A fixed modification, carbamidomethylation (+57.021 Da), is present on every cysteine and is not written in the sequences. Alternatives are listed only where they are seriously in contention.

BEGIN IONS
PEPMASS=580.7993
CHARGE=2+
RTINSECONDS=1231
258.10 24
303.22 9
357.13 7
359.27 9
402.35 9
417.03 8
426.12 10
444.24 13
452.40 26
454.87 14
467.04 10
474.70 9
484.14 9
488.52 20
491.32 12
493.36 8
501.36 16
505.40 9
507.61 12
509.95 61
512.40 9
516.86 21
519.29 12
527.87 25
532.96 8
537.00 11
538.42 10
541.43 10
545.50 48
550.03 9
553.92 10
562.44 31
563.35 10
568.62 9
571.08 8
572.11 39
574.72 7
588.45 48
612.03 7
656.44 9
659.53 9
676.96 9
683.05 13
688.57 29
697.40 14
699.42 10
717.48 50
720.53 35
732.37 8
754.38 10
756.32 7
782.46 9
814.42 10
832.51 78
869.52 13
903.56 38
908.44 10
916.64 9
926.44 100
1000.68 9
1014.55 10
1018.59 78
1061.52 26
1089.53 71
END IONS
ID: AADADESVVRK
Confidence: almost certain, 99%
Molecular formula: C47H81N15O19
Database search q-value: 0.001
Neutral mass: 1159.584 Da
Assigned peaks:
y2: 303.22
y3: 402.35
y4: 501.36
y5: 588.45
y6: 717.48
y6^2: 359.27
y7: 832.51
y7^2: 417.03
y8: 903.56
y8^2: 452.40
y9: 1018.59
y9^2: 509.95
y10: 1089.53
y10^2: 545.50
b3: 258.10
b5: 444.24
b10: 1014.55
y6-H2O: 699.42
b5-H2O: 426.12
precursor-H2O^2: 572.11

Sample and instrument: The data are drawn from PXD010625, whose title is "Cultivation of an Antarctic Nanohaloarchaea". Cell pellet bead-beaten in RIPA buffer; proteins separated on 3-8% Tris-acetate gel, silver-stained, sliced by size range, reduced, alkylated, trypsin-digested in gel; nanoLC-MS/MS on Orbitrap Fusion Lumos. Sample details: run type: fraction series; organism: Candidatus Nanohaloarchaeum antarcticus with Halorubrum lacusprofundi (enrichment co-culture); material: cells (whole cell protein extract); extract: SDS-PAGE gel slice, in-gel trypsin digest; fraction: gel slice 175-315 kDa. Proteolysis was carried out with trypsin. MS/MS acquired on Orbitrap Fusion Lumos. Fragment masses are of low resolution, good to about 0.5 m/z.